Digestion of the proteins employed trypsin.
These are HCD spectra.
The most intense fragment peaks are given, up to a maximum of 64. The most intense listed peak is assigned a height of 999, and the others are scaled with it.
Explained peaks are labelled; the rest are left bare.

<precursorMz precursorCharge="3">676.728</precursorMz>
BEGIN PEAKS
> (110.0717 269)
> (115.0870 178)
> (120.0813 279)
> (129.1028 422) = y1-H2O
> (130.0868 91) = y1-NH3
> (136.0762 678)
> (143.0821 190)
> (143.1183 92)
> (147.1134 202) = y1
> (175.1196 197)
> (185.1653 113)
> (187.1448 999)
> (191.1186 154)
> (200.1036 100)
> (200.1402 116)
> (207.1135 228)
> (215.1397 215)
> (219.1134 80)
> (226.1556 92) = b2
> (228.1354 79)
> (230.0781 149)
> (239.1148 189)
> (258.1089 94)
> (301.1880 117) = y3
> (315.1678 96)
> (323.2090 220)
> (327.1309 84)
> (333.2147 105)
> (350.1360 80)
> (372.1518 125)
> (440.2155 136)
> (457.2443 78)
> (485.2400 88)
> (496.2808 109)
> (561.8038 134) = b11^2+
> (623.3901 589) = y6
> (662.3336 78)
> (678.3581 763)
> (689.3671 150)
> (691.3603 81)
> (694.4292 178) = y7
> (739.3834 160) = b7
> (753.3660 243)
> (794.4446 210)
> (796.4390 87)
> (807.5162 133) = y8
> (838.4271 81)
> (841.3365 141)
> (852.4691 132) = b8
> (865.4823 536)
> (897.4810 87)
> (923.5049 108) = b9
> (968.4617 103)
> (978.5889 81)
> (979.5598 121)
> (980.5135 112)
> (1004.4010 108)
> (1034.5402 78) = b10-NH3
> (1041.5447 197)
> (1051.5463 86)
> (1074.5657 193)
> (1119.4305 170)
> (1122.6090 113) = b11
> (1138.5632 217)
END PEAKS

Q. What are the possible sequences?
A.
#1 KPAVDPMIAQAVLAPPKPGK [firm, 99%]
Probably co-isolated: AADNIAANLYSVK, charge 2, m/z 675.36; its peaks: 143.0821 -> b2, 258.1089 -> b3, 333.2147 -> y3, 372.1518 -> b4, 485.2400 -> b5, 496.2808 -> y4, 794.4446 -> y7, 865.4823 -> y8